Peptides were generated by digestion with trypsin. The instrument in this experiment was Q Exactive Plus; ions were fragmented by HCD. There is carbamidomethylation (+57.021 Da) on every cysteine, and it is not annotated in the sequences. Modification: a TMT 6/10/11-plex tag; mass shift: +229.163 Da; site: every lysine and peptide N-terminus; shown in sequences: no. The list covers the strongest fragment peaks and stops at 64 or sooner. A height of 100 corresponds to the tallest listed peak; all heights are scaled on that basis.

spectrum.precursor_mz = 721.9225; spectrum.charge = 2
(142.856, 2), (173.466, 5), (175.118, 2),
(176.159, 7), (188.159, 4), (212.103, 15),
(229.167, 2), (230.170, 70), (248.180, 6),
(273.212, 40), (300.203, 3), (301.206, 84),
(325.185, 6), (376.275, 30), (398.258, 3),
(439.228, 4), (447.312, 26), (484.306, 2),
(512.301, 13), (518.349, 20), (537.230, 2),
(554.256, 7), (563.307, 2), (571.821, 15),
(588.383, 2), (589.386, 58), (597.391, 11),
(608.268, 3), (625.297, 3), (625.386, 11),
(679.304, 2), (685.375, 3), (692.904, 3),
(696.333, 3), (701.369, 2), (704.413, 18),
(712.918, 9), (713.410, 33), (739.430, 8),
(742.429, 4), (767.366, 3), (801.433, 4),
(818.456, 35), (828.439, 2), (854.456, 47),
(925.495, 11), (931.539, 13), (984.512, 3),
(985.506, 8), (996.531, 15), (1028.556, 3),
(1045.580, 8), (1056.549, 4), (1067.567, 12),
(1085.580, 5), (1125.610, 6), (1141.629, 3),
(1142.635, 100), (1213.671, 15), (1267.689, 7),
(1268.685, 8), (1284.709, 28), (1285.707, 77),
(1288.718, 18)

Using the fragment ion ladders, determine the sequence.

Neutral mass 1441.830 Da (precursor m/z 721.9225, 2+).

y ladder (C-terminus first), start = water + proton (19.018):
y1 376.275: +357.257 = K(+229.16)
y2 447.312: +71.037 = A
y3 518.349: +71.037 = A
y4 589.386: +71.037 = A
y5 704.413: +115.027 = D
y6 818.456: +114.043 = N
y7 931.539: +113.083 = L/I
y8 1045.580: +114.041 = N
y9 1142.635: +97.055 = P
The whole peptide (MH+) lies 300.20 above the last y ion, matching A with the terminal +229.16

From the N-terminus, the b series, with one proton (1.007) as its origin:
b1 301.206: +300.199 = A with the terminal +229.16
b2 398.258: +97.052 = P
b3 512.301: +114.043 = N
b4 625.386: +113.085 = L/I
b5 739.430: +114.044 = N
b6 854.456: +115.026 = D
b7 925.495: +71.039 = A
b8 996.531: +71.036 = A
b9 1067.567: +71.036 = A
Interval from the last b ion to the full peptide (MH+ less H2O): 357.26 = K(+229.16)

For the matched peptide, APNINDAAAK, the calculated mass is 1441.829 Da. Note that the steps do not separate L from I.

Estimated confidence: 99%
Fragment assignments: 212.103 [int(PN)], 230.170 [whole tag], 273.212 [a1], 301.206 [b1], 325.185 [int(PNI)], 376.275 [y1], 398.258 [b2], 439.228 [int(PNIN)], 447.312 [y2], 484.306 [a3], 512.301 [b3], 518.349 [y3], 554.256 [int(PNIND)], 563.307 [y9-NH3^2], 571.821 [y9^2], 589.386 [y4], 597.391 [a4], 625.297 [int(PNINDA)], 625.386 [b4], 704.413 [y5], 712.918 [prec-H2O^2], 713.410 [prec-NH3^2], 739.430 [b5], 801.433 [y6-NH3], 818.456 [y6], 854.456 [b6], 925.495 [b7], 931.539 [y7], 996.531 [b8], 1028.556 [y8-NH3], 1045.580 [y8], 1067.567 [b9], 1125.610 [y9-NH3], 1142.635 [y9]